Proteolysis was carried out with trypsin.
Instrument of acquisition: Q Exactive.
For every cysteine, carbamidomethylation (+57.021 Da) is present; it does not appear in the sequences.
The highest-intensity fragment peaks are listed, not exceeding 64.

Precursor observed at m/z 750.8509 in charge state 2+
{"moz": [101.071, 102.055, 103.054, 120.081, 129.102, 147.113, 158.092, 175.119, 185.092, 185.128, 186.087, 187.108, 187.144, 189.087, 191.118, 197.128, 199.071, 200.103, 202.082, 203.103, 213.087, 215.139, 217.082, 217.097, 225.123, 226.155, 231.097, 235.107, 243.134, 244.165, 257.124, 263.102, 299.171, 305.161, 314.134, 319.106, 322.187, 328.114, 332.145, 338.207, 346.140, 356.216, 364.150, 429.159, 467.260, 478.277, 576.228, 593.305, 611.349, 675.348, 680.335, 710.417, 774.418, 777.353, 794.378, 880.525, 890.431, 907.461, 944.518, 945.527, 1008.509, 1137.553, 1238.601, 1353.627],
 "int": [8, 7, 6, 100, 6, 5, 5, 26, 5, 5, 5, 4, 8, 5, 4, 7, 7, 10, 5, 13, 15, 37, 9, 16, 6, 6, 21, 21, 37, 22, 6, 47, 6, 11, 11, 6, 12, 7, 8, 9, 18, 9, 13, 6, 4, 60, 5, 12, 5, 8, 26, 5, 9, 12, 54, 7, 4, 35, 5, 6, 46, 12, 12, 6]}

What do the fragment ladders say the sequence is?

The precursor ion at m/z 750.8509 carries charge 2+, so its neutral mass is 1499.687 Da.

The y series goes from the C-terminus, and its starting value is water plus a proton (19.018):
y1 175.119: +156.101 = R
y2 322.187: +147.068 = F
y 478.277: +156.090 = a mass that would fit R, or G + V
y 593.305: +115.028 = D
y 680.335: +87.030 = S
y 794.378: +114.043 = N
y 907.461: +113.083 = L/I
y 1008.509: +101.048 = T
y 1137.553: +129.044 = E
y 1238.601: +101.048 = T
y 1353.627: +115.026 = D
The whole peptide (MH+) lies 147.07 above the last y ion, matching F

b-ion series, N-terminus onward, starting at 1.007 (a proton):
b2 263.102: +262.095 = a mass that would fit D + F, or M + M
b3 364.150: +101.048 = T

These singly charged ions give only part of the sequence: FDTETLNSD<gap 156.090>FR. L is written for L/I.

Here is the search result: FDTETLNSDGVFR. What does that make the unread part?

156.090 Da is GV, whose residues add up to 156.090.
The peptide's calculated mass is 1499.689 Da.

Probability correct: 99%
Interpreted peaks: imm(F) (120.08), y4 (478.28), y7 (794.38), b2 (263.10), y9 (1008.51), internal TL (215.14), y8 (907.46), y1 (175.12), y6 (680.34), internal TE (231.10), a2 (235.11), b3-H2O (346.14), internal TE-H2O (213.09), internal TE-CO (203.10), b3 (364.15), y11 (1238.60), y2 (322.19), y5 (593.31), y10 (1137.55), y7-NH3 (777.35), y2-NH3 (305.16), internal TET-H2O (314.13), internal DT (217.08), internal TET (332.15), internal TL-CO (187.14), internal DT-H2O (199.07), imm(E) (102.06), internal TL-H2O (197.13), y12 (1353.63), y1-NH3 (158.09), internal DT-CO (189.09), b5-H2O (576.23), internal NS (202.08), y8-NH3 (890.43)